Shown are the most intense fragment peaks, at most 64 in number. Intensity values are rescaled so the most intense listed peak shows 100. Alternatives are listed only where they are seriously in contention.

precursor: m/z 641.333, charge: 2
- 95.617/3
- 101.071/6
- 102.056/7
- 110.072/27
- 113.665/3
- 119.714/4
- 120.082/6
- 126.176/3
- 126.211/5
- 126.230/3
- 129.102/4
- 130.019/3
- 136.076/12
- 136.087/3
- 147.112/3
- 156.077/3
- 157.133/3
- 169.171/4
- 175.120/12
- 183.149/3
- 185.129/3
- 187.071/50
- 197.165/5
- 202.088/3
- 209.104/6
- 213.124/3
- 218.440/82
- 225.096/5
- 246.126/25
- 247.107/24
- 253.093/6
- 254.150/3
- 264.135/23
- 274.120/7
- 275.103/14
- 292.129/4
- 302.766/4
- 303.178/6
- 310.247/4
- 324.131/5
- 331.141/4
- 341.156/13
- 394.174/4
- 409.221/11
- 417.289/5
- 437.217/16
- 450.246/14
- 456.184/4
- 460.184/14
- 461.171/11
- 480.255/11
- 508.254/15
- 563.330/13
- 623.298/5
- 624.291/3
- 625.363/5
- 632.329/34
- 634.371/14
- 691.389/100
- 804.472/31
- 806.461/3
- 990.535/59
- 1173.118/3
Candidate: QYGEIGALFGAR [very high]
Modified residues: none
Calculated monoisotopic mass: 1280.6513 Da
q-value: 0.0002
Taxon: Drosophila melanogaster
Neutral mass: 1280.651 Da
Order not shown by the fragments: Q1-Y2, G3-E4, G10-A11
Assigned peaks:
175.12 → y1
303.18 → y3
450.25 → y4
563.33 → y5
634.37 → y6
691.39 → y7
804.47 → y8
990.54 → y10
292.13 → b2
274.12 → b2-H2O
275.10 → b2-NH3
331.14 → b3-H2O
460.18 → b4-H2O
461.17 → b4-NH3
101.07 → a1
264.14 → a2
632.33 → precursor-H2O(2+)
157.13 → internal AL-CO
185.13 → internal AL
187.07 → internal GE
102.06 → Imm-E
120.08 → Imm-F
136.08 → Imm-Y

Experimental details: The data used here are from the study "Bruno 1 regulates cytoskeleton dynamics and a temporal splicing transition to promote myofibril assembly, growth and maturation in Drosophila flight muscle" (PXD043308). The biological material was derived from Drosophila melanogaster. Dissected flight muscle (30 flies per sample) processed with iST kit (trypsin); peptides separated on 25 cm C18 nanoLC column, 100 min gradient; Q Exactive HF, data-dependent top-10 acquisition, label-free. Experimental condition: material: flight muscle. The digest was prepared with trypsin. Fragmentation: HCD; instrument: Q Exactive HF.